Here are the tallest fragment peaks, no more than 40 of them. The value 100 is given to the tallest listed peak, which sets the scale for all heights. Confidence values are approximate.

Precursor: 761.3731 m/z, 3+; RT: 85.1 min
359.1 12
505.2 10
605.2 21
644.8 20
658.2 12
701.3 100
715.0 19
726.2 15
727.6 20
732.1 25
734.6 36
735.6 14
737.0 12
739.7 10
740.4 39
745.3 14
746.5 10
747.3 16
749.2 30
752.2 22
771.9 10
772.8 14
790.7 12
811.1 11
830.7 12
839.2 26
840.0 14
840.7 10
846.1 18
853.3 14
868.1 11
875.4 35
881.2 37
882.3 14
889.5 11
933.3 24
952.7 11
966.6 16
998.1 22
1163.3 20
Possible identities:
1) (tmt)-NH(ox)QSVAEYNIFEGMELR, 65%
Fragment annotation: 605.2 -> y5 | 644.8 -> b9++ | 701.3 -> b10++ or y11++ | 734.6 -> y6 | 735.6 -> y6 iso1 | 839.2 -> b12++ | 868.1 -> b13++ | 881.2 -> y7 | 933.3 -> b14++ | 998.1 -> b15++

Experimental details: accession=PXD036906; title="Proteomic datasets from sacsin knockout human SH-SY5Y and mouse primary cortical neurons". Biological source: Mus musculus. The proteins underwent trypsin digestion. The spectra were recorded with CID fragmentation. The fragment scans are low resolution (about ±0.5 m/z).